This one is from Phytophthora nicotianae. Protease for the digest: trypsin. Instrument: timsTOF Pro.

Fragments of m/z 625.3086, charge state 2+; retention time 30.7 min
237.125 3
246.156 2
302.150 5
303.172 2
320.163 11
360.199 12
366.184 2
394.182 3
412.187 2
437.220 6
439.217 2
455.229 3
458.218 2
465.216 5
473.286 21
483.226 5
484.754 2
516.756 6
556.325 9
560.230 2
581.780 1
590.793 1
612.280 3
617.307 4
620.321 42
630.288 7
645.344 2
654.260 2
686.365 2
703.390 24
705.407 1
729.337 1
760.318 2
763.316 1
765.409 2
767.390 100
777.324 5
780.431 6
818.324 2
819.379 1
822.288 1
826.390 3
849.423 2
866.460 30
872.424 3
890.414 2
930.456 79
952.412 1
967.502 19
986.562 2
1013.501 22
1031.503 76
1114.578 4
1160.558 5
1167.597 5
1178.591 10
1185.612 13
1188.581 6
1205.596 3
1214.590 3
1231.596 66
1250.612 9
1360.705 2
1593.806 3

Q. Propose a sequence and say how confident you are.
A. AFTYFM[Oxidation]LGGAR
Probability: 0.99

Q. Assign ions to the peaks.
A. 246.156 y2, 302.150 b3-H2O, 320.163 b3, 360.199 y4, 412.187 int. FTY, 455.229 a4, 465.216 b4-H2O, 473.286 y5, 483.226 b4, 556.325 y6-CH4SO, 612.280 b5-H2O, 620.321 y6, 630.288 b5, 703.390 y7-CH4SO, 767.390 y7, 777.324 b6, 866.460 y8-CH4SO, 890.414 b7, 930.456 y8, 967.502 y9-CH4SO, 1013.501 y9-H2O, 1031.503 y9, 1114.578 y10-CH4SO, 1160.558 y10-H2O

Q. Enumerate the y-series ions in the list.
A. y2, y4, y5, y6, y7, y8 and y9.

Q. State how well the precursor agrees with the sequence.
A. Compared with the calculated m/z (625.3053), the error amounts to +5.2 ppm.